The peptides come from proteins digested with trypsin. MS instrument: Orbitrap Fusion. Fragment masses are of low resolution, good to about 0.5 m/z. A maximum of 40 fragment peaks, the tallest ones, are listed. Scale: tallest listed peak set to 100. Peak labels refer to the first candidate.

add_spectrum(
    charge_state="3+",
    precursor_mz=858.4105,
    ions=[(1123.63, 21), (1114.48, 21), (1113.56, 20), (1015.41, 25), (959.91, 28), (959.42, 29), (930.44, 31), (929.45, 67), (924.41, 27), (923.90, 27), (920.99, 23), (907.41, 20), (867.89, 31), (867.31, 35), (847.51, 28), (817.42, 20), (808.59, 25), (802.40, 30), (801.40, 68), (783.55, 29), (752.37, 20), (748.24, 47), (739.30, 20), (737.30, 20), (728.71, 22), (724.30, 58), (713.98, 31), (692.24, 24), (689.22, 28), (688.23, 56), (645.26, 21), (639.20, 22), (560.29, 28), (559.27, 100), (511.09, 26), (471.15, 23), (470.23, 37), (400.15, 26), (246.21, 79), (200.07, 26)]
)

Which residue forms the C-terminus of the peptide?
R = arginine.

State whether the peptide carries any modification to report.
Yes. Modification(s): carbamidomethylation on C11.

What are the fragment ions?
246.21 (y2), 400.15 (b4), 559.27 (y5), 560.29 (y5 iso1), 639.20 (b6-NH3), 688.23 (y6), 689.22 (y6 iso1), 752.37 (y13^2+), 801.40 (y7), 802.40 (y7 iso1), 867.31 (y15^2+), 924.41 (y16^2+), 929.45 (y8), 930.44 (y8 iso1), 959.42 (y17^2+), 1113.56 (y10)

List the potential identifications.
IGDNQQAIDDC(+57.02)TEAIKLEPTDAR
Estimated probability: 99%